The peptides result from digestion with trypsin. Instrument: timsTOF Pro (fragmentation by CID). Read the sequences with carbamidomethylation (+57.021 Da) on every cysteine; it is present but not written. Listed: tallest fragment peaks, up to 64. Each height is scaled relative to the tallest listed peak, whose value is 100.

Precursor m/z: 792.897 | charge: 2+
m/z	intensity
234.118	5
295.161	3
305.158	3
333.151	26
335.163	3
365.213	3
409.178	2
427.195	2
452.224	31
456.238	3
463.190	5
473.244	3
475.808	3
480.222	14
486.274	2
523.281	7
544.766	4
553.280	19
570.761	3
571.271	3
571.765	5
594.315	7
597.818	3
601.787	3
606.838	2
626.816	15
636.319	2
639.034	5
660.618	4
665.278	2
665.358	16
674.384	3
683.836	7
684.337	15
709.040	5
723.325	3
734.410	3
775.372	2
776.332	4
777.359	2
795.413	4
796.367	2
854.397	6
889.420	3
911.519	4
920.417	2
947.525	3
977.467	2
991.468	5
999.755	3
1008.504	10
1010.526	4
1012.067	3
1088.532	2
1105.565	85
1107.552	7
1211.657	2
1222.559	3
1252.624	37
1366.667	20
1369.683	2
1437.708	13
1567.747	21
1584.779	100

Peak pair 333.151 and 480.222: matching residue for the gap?
For a gap of 147.071, the match is phenylalanine (F), with residue mass 147.068.

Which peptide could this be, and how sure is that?
FANFPSQQAASAFAK
Certainty: secure, 99%

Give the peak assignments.
1584.779 is precursor, 1105.565 is y11, 1252.624 is y12, 452.224 is a4, 333.151 is b3, 1366.667 is y13, 553.280 is y11(2+), 665.358 is y7, 626.816 is y12(2+), 480.222 is b4, 1437.708 is y14, 1008.504 is y10, 594.315 is y6, 683.836 is y13(2+), 523.281 is y5, 463.190 is b4-NH3, 991.468 is b9, 544.766 is y11-NH3(2+), 305.158 is a3, 365.213 is y3, 920.417 is b8, 1088.532 is y11-NH3